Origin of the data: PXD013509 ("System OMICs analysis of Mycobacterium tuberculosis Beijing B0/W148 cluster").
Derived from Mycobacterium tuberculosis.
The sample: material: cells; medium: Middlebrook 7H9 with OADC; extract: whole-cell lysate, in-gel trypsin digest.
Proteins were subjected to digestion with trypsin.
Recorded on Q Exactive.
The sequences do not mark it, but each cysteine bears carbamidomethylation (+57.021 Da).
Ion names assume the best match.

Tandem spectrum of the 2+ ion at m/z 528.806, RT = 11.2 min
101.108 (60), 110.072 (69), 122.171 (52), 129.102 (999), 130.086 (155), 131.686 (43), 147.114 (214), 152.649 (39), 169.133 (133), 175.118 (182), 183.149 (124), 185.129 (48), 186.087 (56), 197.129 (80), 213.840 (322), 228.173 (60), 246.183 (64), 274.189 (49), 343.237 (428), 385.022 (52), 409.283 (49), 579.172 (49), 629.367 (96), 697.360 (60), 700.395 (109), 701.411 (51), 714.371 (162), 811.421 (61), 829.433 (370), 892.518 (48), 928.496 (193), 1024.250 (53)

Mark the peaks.
147.114: y1
246.183: y2
343.237: y3
629.367: y6
700.395: y7
829.433: y8
928.496: y9
228.173: b2
714.371: b7
811.421: b8
129.102: y1-H2O
130.086: y1-NH3
697.360: b7-NH3
101.108: a1
169.133: internal-PV-CO
186.087: internal-GQ
197.129: internal-PV

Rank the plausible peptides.
KVEATGQPVK
P(correct): 99%

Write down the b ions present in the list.
b2, b7 and b8.

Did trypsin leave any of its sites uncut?
1, on the C-terminal side of K1.

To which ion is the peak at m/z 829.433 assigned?
The peak at m/z 829.433 comes from y8, that is, the last 8 residues (EATGQPVK), charge 1+.

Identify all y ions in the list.
y1, y2, y3, y6, y7, y8 and y9.